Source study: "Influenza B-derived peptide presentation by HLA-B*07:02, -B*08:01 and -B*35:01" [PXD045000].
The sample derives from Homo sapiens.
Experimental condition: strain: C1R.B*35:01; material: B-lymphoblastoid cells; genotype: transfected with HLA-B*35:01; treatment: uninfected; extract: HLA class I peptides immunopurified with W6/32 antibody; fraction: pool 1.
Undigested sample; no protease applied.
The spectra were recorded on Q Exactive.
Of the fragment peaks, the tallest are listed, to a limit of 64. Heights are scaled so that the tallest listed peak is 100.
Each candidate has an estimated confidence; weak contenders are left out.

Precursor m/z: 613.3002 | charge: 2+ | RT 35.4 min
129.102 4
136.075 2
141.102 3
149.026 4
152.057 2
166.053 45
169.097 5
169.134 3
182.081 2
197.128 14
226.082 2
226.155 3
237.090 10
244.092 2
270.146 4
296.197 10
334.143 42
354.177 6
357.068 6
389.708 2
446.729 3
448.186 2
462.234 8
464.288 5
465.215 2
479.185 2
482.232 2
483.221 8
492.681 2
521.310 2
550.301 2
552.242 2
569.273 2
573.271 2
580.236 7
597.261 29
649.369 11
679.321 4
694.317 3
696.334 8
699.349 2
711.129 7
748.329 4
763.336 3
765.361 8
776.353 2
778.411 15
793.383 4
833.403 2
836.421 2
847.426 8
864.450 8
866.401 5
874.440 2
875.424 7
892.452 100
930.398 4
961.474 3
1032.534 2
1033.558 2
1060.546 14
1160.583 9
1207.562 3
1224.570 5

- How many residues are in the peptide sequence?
  Length: 12 residues.

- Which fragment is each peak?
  [(141.102, "internal-PA-CO"), (166.053, "y1"), (169.097, "internal-PA"), (169.134, "a2"), (197.128, "b2"), (226.082, "internal-EN-H2O"), (237.090, "y2"), (244.092, "internal-EN"), (270.146, "y3-CH4SO"), (296.197, "b3"), (334.143, "y3"), (354.177, "internal-PAGQ"), (448.186, "y4"), (464.288, "b5"), (483.221, "internal-PAGQE"), (521.310, "b6"), (550.301, "internal-PVPAGQ"), (597.261, "internal-PAGQEN"), (649.369, "b7"), (778.411, "b8"), (866.401, "y9-CH4SO"), (874.440, "b9-H2O"), (875.424, "b9-NH3"), (892.452, "b9"), (930.398, "y9"), (1060.546, "b11")]

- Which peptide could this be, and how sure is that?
  #1 VPVPAGQENPAM[+15.9949] - very strong, 99%